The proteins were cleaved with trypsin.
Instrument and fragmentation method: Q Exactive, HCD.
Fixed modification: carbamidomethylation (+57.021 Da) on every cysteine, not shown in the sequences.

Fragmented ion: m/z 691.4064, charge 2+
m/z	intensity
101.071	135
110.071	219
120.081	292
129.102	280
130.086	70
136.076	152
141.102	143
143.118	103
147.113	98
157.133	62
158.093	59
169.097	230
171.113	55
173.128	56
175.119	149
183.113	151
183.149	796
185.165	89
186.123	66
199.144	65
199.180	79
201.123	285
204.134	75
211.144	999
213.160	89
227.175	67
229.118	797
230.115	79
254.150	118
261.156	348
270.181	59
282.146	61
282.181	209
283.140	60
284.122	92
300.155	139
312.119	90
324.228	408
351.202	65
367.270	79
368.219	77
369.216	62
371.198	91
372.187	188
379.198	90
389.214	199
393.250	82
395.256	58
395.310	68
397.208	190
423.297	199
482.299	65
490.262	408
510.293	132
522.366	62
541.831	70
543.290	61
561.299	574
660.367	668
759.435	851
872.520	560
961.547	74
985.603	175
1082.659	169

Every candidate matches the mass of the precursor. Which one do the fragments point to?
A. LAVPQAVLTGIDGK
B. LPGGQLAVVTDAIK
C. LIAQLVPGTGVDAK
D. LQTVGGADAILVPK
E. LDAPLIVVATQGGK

Chosen: E (LDAPLIVVATQGGK).

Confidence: almost certain, 99%
Annotated peaks:
101.071 → imm(Q)
129.102 → y1-H2O
130.086 → y1-NH3
141.102 → internal-AP-CO
143.118 → internal-VA-CO
147.113 → y1
169.097 → internal-AP
171.113 → internal-VA
183.149 → internal-PL-CO
185.165 → internal-IV-CO
186.123 → y2-H2O
199.144 → internal-VV
199.180 → internal-LI-CO
201.123 → a2
204.134 → y2
211.144 → internal-PL
213.160 → internal-IV
227.175 → internal-LI
229.118 → b2
230.115 → internal-TQ
261.156 → y3
270.181 → internal-VVA
282.146 → b3-H2O
282.181 → internal-APL
284.122 → internal-DAP
300.155 → b3
324.228 → internal-PLI
369.216 → a4
372.187 → y4-NH3
379.198 → b4-H2O
389.214 → y4
397.208 → b4
423.297 → internal-PLIV
482.299 → a5
490.262 → y5
510.293 → b5
522.366 → internal-PLIVV
541.831 → y11++
543.290 → y6-H2O
561.299 → y6
660.367 → y7
759.435 → y8
872.520 → y9
985.603 → y10
1082.659 → y11